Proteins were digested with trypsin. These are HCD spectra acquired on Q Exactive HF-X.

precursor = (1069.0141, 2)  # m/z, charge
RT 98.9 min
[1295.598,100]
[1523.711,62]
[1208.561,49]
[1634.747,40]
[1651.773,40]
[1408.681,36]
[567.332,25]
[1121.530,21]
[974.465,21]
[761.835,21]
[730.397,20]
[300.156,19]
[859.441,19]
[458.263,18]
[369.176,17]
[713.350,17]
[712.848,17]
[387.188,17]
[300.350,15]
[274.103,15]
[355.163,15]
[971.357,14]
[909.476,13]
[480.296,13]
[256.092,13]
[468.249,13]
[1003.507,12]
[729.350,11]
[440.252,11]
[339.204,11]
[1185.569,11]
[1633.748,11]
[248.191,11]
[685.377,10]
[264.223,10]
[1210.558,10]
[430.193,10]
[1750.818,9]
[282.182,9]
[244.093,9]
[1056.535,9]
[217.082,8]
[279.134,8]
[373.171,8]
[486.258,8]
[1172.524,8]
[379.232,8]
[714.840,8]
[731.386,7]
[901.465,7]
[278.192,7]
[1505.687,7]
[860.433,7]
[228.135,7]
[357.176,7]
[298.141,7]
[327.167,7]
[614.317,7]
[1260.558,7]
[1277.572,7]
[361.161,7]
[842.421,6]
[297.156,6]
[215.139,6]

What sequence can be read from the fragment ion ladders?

The precursor at m/z 1069.0141, charge 2+, has a neutral mass of 2136.014 Da.

Reading from the C-terminal end, the y series starts at water plus a proton (19.018):
y? 264.223: +245.205 = a stretch that the mass alone does not identify
y? 480.296: +216.073 = a gap that may be D + T, or E + S (this step gives no order)
y? 567.332: +87.036 = S
y? 730.397: +163.065 = Y
y? 859.441: +129.044 = E
y? 974.465: +115.024 = D
y? 1121.530: +147.065 = F
y? 1208.561: +87.031 = S
y? 1295.598: +87.037 = S
y? 1408.681: +113.083 = L/I
y? 1523.711: +115.030 = D
y? 1651.773: +128.062 = Q
Step from the final y ion to the whole peptide (MH+): 485.25 = a stretch that the mass alone does not identify

The b series is read from the N-terminus and starts from a proton (1.007):
b? 300.156: +299.149 = a gap that may be L/I + W (this step gives no order)
b? 387.188: +87.032 = S
b? 486.258: +99.070 = V
b? 614.317: +128.059 = Q
b? 729.350: +115.033 = D
b? 842.421: +113.071 = L/I

Combined: <299.149>SVQDLSSFDEYS<216.073><245.205>. These steps give only the mass of each gap. L = Leu or Ile.

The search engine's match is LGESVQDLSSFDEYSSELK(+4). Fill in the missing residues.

- LGE: calculated 299.148, observed 299.149
- SE: calculated 216.075, observed 216.073
- LK(+4): calculated 245.204, observed 245.205
Calculated mass 2136.005 Da; observed 2136.014 Da.

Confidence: 0.99
Annotation: internal-ES 217.082; internal-VQ 228.135; internal-QD 244.093; internal-GES-H2O 256.092; y2 264.223; internal-GES 274.103; b3 300.156; internal-QDL 357.176; b4-H2O 369.176; internal-GESV 373.171; b4 387.188; internal-SVQD 430.193; a5 458.263; b5-H2O 468.249; y4 480.296; b5 486.258; y5 567.332; b6 614.317; b7 729.350; y6 730.397; b8 842.421; y7 859.441; y8 974.465; y9 1121.530; y10 1208.561; y11-H2O 1277.572; y11 1295.598; y12 1408.681; y13-H2O 1505.687; y13 1523.711; y14-H2O 1633.748; y14-NH3 1634.747; y14 1651.773; y15 1750.818